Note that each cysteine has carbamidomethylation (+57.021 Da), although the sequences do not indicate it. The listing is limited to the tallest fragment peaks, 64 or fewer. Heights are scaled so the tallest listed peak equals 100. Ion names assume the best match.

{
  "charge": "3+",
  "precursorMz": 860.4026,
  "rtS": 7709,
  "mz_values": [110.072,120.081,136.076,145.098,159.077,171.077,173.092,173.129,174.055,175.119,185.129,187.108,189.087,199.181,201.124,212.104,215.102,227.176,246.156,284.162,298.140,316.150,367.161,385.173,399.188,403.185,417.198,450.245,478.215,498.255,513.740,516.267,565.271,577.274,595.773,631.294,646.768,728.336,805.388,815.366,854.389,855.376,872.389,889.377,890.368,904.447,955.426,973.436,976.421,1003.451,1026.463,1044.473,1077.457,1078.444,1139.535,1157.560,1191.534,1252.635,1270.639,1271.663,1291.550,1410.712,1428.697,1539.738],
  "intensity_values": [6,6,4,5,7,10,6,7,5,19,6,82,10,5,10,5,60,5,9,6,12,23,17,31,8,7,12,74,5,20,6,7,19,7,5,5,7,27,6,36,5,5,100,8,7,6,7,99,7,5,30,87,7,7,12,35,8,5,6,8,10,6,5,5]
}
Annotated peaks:
175.119  y1 +R
246.156  y2 +A
450.245  y4 +GF
565.271  y5 +D
728.336  y6 +Y
815.366  y7 +S
872.389  y8 +G
973.436  y9 +T
1044.473  y10 +A
1157.560  y11 +L
1270.639  y12 +L
215.102  b2 +DV
316.150  b3 +T
403.185  b4 +S
516.267  b5 +L
631.294  b6 +D
955.426  y9-H2O
478.215  y9-H2O++
1026.463  y10-H2O
513.740  y10-H2O++
1252.635  y12-H2O
1410.712  y14-H2O
1539.738  y15-H2O
298.140  b3-H2O
385.173  b4-H2O
498.255  b5-H2O
1291.550  b12-H2O
187.108  a2
854.389  p-H2O+++
145.098  int(AT-CO)
159.077  int(GT)
171.077  int(TS-H2O)
173.092  int(AT)
173.129  int(VT-CO)
185.129  int(LA)
189.087  int(TS)
199.181  int(LL-CO)
201.124  int(VT)
227.176  int(LL)
417.198  int(TSLD)
120.081  imm F
136.076  imm Y
Possible identities:
1) DVTSLDW(kyn)NSEGTLLATGSYDGFAR (confidence 85%)
Modifications: oxidation to kynurenine on W7
Monoisotopic mass: 2578.1823 Da
Mass error: +1.4 ppm
Cleavages seen: 16 of 23
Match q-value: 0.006
Source protein: F-box-like/WD repeat-containing protein TBL1XR1 (Tbl1xr1, Q8BHJ5)
Protein's organism: Mus musculus

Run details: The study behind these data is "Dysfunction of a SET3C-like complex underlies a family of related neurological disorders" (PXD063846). Sample origin: Mus musculus. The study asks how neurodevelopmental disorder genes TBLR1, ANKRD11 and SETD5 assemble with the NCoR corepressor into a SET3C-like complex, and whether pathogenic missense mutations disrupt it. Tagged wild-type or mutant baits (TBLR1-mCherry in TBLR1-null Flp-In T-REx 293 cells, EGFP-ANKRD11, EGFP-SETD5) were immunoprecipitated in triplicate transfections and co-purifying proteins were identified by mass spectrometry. Experimental condition: strain: Flp-In T-REx 293; material: cells; genotype: TBLR1 knockout; treatment: bait: wild-type TBLR1-mCherry. Protease used: trypsin. The fragments were produced by HCD.